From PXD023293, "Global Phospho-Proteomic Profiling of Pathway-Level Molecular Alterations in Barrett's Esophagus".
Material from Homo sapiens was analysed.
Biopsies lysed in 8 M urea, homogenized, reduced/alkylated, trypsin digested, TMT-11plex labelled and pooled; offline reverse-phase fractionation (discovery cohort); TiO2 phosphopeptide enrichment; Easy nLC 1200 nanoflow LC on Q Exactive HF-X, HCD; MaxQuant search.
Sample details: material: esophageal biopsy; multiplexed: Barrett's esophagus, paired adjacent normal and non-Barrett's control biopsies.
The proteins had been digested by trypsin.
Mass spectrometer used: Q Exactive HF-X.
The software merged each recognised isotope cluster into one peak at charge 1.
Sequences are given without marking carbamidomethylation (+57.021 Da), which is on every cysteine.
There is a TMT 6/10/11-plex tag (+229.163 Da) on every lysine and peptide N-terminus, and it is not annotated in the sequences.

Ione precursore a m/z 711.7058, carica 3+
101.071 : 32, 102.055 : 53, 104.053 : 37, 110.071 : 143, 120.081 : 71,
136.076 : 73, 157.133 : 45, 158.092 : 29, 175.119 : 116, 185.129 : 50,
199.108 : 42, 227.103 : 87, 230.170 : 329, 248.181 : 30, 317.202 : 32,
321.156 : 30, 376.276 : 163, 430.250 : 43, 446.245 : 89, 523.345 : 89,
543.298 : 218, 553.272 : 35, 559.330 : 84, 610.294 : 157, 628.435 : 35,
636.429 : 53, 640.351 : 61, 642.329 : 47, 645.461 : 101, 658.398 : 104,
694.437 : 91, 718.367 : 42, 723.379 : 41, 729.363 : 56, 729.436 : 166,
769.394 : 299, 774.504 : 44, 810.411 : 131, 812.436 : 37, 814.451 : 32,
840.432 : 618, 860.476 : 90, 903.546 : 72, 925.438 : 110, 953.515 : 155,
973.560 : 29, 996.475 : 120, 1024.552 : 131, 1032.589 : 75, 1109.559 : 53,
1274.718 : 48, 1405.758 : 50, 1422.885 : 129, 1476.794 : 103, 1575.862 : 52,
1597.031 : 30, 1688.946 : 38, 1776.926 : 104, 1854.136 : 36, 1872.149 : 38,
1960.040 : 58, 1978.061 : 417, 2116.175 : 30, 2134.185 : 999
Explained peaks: y1 +R = 175.119, y4 +SQY = 553.272, y5 +G = 610.294, y6 +L = 723.379, y7 +S = 810.411, y8 +D = 925.438, y9 +A = 996.475, y10 +L = 1109.559, b3 +PTD = 543.298, b4 +P = 640.351, b5 +E = 769.394, b6 +A = 840.432, b7 +L = 953.515, b8 +A = 1024.552, y1-NH3 = 158.092, y2-NH3 = 321.156, a6 = 812.436, immonium Q = 101.071, immonium E = 102.055, immonium Y = 136.076, cleaved tag = 230.170
Hits:
1) PTDPEALALADSLGSQYR | 0.99
Molecular formula: C90[13C]4H150N23[15N]O32; Theoretical neutral mass: 2132.0953 Da; Precursor error: +0.1 ppm; Intensity explained: 40%; Backbone bonds with an ion: 13 of 17; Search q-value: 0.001; Protein: Periplakin (PPL, O60437); Organism: Homo sapiens; Precursor neutral mass: 2132.096 Da